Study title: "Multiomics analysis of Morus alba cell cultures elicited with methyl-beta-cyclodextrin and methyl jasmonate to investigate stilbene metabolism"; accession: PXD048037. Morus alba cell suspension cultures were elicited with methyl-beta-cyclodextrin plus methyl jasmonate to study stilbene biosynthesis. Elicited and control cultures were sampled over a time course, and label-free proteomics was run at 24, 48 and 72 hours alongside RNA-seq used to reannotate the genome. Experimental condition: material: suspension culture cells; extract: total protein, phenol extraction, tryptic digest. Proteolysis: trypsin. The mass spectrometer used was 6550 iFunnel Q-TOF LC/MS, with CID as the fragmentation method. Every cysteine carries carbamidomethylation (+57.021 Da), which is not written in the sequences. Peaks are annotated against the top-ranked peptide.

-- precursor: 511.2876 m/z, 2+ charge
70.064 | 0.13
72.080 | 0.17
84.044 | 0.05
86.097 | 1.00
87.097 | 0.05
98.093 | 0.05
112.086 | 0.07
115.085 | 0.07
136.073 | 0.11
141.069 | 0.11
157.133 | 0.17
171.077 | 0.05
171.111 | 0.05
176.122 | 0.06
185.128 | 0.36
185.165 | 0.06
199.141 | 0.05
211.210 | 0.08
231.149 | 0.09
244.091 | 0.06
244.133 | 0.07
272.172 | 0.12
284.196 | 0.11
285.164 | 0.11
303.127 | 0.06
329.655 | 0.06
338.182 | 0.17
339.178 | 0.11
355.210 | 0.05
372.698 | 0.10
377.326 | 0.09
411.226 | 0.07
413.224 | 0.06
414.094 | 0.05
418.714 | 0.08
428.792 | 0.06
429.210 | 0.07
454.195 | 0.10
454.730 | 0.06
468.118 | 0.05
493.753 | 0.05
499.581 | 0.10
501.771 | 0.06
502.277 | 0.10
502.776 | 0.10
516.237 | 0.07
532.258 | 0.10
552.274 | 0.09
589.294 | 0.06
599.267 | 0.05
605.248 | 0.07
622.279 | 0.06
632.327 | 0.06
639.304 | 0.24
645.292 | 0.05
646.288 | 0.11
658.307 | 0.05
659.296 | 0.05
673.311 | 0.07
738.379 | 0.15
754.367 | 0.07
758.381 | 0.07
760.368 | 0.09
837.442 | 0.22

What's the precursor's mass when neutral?
1020.561 Da, which is the difference m/z − 1.00728 multiplied by 2.

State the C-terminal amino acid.
R, arginine.

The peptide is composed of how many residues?
It has 9 residues.

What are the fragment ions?
* 338.182 = y2
* 552.274 = y4
* 639.304 = y5
* 738.379 = y6
* 837.442 = y7
* 185.128 = b2
* 284.196 = b3
* 622.279 = y5-17
* 157.133 = a2
* 502.277 = parent-18^2
* 502.776 = parent-17^2
* 171.111 = int AV
* 72.080 = immonium V
* 86.097 = immonium L/I
* 112.086 = immonium R-17
* 136.073 = immonium Y

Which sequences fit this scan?
IAVVSVDYR
How sure: high, 99%

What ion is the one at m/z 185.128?
m/z 185.128 is labelled b2, which refers to the first 2 residues (IA), charge 1+.

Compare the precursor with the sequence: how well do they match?
Since the calculated m/z is 511.2875, the error works out to +0.2 ppm.

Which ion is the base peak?
m/z 86.097 is immonium L/I: the immonium ion of leucine or isoleucine.